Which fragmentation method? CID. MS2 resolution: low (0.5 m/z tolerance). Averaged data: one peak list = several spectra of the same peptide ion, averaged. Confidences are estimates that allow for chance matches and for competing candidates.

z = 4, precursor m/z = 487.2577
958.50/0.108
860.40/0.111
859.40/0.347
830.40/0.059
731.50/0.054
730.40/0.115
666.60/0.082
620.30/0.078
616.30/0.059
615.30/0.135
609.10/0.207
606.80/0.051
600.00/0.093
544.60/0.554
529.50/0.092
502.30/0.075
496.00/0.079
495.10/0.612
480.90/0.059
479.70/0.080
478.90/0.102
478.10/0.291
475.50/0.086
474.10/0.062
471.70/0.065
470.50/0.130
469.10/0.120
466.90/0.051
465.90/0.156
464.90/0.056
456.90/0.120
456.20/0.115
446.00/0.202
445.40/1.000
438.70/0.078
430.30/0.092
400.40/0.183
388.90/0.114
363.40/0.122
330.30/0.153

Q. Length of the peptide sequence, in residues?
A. The peptide has 16 residues.

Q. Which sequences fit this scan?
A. KEDELDEVVLRPNPHR
Assignment confidence: 99%

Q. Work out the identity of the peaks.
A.
- y8+++, 330.30
- y9+++, 363.40
- y6++, 388.90
- b7++, 430.30
- y7++, 445.40
- b12+++, 475.50
- y8++, 495.10
- b4, 502.30
- b9++, 529.50
- y9++, 544.60
- y10-H2O++, 600.00
- y15+++, 606.80
- y10++, 609.10
- b5, 615.30
- b5 M+1, 616.30
- y5, 620.30
- y11++, 666.60
- b6, 730.40
- b6 M+1, 731.50
- b7, 859.40
- b7 M+1, 860.40
- b8, 958.50